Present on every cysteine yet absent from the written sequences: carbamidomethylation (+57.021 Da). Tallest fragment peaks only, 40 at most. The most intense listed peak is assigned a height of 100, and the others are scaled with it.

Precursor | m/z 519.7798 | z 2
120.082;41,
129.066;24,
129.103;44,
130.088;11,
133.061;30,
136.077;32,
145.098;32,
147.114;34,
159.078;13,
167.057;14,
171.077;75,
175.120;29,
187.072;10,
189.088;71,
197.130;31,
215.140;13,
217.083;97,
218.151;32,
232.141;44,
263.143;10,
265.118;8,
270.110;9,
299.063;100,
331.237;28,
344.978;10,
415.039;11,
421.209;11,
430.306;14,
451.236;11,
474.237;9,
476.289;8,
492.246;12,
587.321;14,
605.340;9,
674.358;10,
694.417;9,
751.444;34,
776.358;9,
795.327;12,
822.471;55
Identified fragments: 129.103: y(1)-H2O, 130.088: y(1)-NH3, 136.077: immonium Y, 147.114: y(1), 189.088: a(2), 217.083: b(2), 218.151: y(2), 270.110: b(3)-H2O, 331.237: y(3), 421.209: int(GTYV), 430.306: y(4), 694.417: y(6), 751.444: y(7), 822.471: y(8)
Possible peptides:
1. TDAGTYVIAK - near certain
Molecular formula: C46H75N11O16 | Error: +5.5 ppm | Explained intensity: 45% | Order taken from the database: T1-D2, T5-Y6

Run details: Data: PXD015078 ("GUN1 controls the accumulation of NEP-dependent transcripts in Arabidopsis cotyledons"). Origin (species): Arabidopsis thaliana. Sample conditions: strain: Col-0; genotype: wild type; material: seedlings (cotyledons); treatment: lincomycin; time: 6 days after sowing; extract: soluble protein fraction. The digest was prepared with trypsin. The instrument used was Q Exactive.